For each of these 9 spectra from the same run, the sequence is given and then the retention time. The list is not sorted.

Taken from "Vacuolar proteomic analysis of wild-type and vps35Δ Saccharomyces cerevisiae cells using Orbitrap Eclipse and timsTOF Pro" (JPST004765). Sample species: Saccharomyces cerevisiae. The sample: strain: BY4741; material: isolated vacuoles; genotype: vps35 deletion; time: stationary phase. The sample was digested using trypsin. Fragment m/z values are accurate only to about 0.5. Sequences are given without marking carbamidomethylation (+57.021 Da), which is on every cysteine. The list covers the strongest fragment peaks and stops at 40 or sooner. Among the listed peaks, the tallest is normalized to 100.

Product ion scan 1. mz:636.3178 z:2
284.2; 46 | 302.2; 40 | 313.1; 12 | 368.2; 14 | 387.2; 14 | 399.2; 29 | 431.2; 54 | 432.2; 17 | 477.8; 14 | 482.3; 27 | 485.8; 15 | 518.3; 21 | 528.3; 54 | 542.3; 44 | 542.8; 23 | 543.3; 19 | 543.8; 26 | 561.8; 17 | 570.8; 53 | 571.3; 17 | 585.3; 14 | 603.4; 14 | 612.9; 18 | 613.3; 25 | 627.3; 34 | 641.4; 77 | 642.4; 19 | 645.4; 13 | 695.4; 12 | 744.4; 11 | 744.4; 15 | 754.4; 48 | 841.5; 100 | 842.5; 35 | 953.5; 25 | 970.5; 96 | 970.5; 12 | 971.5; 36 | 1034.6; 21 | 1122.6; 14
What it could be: {"MGIESLLEDHK": 0.99}
Matched peaks:
y2 284.2
y3 399.2
y4 528.3
y5 641.4
y6 754.4
y7 841.5
y8 970.5
y8²⁺ 485.8
y9²⁺ 542.3
y10²⁺ 570.8
b3 302.2
b4 431.2
b5 518.3
b7 744.4
y8-NH3 953.5
y10-H2O 1122.6
y10-H2O²⁺ 561.8
b6-H2O 613.3
a6 603.4
precursor-H2O²⁺ 627.3
b4 isotope 432.2
y5 isotope 642.4
y7 isotope 842.5
Elution time: 18.0 minutes

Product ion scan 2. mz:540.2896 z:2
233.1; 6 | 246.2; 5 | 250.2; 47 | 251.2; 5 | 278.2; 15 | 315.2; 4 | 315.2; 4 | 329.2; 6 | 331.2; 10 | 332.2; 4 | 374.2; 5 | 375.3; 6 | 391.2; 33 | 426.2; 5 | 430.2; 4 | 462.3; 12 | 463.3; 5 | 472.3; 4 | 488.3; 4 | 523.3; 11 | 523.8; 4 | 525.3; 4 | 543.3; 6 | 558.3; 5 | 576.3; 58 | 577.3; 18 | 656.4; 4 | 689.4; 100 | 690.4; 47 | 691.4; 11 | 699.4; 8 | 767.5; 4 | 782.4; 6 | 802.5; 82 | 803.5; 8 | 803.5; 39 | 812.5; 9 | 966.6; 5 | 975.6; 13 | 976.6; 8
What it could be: {"NYLINSEVK": 0.99}
Matched peaks:
y2 246.2
y3 375.3
y4 462.3
y5 576.3
y6 689.4
y7 802.5
b2 278.2
b3 391.2
y5-H2O 558.3
b3-NH3 374.2
a2 250.2
y5 isotope 577.3
y6 isotope 690.4
y7 isotope 803.5
Elution time: 13.1 minutes

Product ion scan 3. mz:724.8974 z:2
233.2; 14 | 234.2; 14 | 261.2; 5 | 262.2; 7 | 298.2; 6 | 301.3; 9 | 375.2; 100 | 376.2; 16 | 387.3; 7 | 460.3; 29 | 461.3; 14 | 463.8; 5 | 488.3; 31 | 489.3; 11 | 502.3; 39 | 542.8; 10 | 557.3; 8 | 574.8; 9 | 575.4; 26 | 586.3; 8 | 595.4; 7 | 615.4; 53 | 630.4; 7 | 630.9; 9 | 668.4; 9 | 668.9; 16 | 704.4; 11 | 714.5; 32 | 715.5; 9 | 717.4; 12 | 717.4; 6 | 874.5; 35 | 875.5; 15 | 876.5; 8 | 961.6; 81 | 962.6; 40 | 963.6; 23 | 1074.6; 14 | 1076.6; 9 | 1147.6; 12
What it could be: {"IFNISCVLDVIR": 0.99}
Matched peaks:
y3 387.3
y4 502.3
y5 615.4
y6 714.5
y7 874.5
y8 961.6
y9 1074.6
y11²⁺ 668.4
b2 261.2
b3 375.2
b4 488.3
b5 575.4
b5-H2O 557.3
b6-H2O 717.4
a2 233.2
a4 460.3
b3 isotope 376.2
b4 isotope 489.3
y6 isotope 715.5
y7 isotope 875.5
y8 isotope 962.6
Elution time: 27.1 minutes

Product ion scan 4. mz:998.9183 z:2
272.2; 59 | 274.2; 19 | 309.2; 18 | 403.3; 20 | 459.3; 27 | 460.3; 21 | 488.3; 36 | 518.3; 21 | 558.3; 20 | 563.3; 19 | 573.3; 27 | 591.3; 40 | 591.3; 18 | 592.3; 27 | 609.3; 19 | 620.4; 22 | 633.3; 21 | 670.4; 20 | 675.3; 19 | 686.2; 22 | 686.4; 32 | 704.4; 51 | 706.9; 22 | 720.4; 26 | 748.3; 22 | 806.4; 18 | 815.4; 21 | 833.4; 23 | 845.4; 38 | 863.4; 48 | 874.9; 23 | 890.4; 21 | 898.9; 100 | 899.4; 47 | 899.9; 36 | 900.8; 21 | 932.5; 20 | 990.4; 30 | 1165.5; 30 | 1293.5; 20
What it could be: {"TVFNELEDDADDDDEVR": 0.99}
Matched peaks:
y2 274.2
y3 403.3
y4 518.3
y5 633.3
y6 748.3
y7 863.4
y11 1293.5
y15²⁺ 898.9
b5 591.3
b6 704.4
b7 833.4
b5-H2O 573.3
b6-H2O 686.4
b7-H2O 815.4
a5 563.3
Elution time: 16.9 minutes

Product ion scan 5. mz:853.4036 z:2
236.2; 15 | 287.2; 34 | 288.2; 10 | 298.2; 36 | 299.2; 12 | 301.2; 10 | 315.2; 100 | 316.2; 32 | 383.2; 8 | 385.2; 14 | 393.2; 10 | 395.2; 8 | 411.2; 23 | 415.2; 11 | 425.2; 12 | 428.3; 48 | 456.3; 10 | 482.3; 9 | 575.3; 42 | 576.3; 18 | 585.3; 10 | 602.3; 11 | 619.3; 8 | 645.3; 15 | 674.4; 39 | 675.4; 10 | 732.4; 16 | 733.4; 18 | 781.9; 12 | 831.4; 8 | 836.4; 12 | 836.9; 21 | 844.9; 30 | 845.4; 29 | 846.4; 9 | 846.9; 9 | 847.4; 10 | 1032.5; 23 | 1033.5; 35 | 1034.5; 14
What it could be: {"WQIFVWNSGYDYK": 0.99}
Matched peaks:
y3 425.2
y5 645.3
y6 732.4
y7 846.4
y8 1032.5
b2 315.2
b3 428.3
b4 575.3
b5 674.4
b2-NH3 298.2
b3-NH3 411.2
a2 287.2
b4 isotope 576.3
b5 isotope 675.4
Elution time: 23.7 minutes

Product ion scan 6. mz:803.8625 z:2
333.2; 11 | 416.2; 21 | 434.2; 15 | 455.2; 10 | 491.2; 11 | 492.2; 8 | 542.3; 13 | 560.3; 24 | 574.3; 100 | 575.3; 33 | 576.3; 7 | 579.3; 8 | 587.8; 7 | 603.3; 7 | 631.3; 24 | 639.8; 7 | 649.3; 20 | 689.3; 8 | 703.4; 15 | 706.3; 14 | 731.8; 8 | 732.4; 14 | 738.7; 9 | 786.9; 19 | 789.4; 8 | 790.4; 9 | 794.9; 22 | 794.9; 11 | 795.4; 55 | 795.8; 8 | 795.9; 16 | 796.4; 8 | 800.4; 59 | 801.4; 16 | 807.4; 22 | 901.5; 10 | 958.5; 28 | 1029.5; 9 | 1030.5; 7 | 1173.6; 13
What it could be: {"SGTSTGSAGTPEPGSGEK": 0.99}
Matched peaks:
y6 574.3
y7 703.4
y8 800.4
y9 901.5
y10 958.5
y11 1029.5
y13 1173.6
y16²⁺ 731.8
b5 434.2
b6 491.2
b8 649.3
b9 706.3
b10 807.4
b5-H2O 416.2
b7-H2O 560.3
b8-H2O 631.3
b9-NH3 689.3
b10-H2O 789.4
b4 or y3 333.2
precursor-H2O²⁺ 794.9
y6 isotope 575.3
y8 isotope 801.4
y11 isotope 1030.5
Elution time: 6.9 minutes

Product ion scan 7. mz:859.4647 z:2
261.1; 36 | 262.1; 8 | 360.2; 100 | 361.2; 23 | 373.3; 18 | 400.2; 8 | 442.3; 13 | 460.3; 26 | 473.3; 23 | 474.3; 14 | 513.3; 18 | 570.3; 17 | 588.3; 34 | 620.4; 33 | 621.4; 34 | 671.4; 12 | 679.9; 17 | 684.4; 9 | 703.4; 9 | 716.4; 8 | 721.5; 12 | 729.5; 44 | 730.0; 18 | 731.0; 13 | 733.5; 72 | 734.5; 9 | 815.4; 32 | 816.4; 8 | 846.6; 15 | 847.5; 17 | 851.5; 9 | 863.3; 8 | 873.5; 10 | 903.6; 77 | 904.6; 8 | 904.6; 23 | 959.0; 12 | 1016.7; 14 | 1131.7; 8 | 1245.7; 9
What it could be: {"MEVLDNLGLLCSLIK": 0.99}
Matched peaks:
y3 373.3
y4 460.3
y5 620.4
y6 733.5
y7 846.6
y8 903.6
y9 1016.7
y11 1245.7
y12²⁺ 679.9
y13²⁺ 729.5
b2 261.1
b3 360.2
b4 473.3
b5 588.3
b7 815.4
y4-H2O 442.3
y6-NH3 716.4
b5-H2O 570.3
b6-H2O 684.4
b3 isotope 361.2
y6 isotope 734.5
b7 isotope 816.4
y8 isotope 904.6
Elution time: 28.0 minutes

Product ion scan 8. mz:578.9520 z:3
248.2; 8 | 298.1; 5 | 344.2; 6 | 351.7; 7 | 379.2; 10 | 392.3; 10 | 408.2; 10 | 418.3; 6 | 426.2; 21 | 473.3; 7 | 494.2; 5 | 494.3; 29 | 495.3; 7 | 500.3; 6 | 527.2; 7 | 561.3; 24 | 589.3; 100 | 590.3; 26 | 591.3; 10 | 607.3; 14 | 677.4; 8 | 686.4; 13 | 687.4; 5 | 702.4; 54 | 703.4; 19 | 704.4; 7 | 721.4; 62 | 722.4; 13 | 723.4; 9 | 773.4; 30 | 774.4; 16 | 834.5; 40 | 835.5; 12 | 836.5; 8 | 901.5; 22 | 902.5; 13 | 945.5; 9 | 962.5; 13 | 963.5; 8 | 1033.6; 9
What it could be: {"SHSNYLAQINIDMTK": 0.99}
Matched peaks:
y2 248.2
y3 379.2
y4 494.3
y5 607.3
y6 721.4
y7 834.5
y8 962.5
y9 1033.6
b4 426.2
b5 589.3
b6 702.4
b6²⁺ 351.7
b7 773.4
b8 901.5
y8-NH3 945.5
b4-H2O 408.2
a5 561.3
y4 isotope 495.3
y6 isotope 722.4
b7 isotope 774.4
y7 isotope 835.5
b8 isotope 902.5
y8 isotope 963.5
Elution time: 16.8 minutes

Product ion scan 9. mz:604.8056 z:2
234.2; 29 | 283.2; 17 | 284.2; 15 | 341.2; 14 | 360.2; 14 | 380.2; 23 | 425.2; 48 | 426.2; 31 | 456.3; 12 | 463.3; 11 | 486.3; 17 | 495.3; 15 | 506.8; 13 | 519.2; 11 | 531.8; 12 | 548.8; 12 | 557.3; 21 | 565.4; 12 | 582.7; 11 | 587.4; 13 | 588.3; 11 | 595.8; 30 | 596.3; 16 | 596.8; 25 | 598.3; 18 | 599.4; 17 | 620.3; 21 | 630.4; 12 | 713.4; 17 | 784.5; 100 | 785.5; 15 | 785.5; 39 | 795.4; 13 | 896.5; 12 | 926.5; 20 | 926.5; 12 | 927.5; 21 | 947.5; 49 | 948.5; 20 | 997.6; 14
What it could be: {"NFYANLTTHK": 0.99}
Matched peaks:
y2 284.2
y4 486.3
y5 599.4
y6 713.4
y7 784.5
y8 947.5
b3 425.2
b9²⁺ 531.8
a2 234.2
precursor-H2O²⁺ 595.8
y7 isotope 785.5
y8 isotope 948.5
Elution time: 12.3 minutes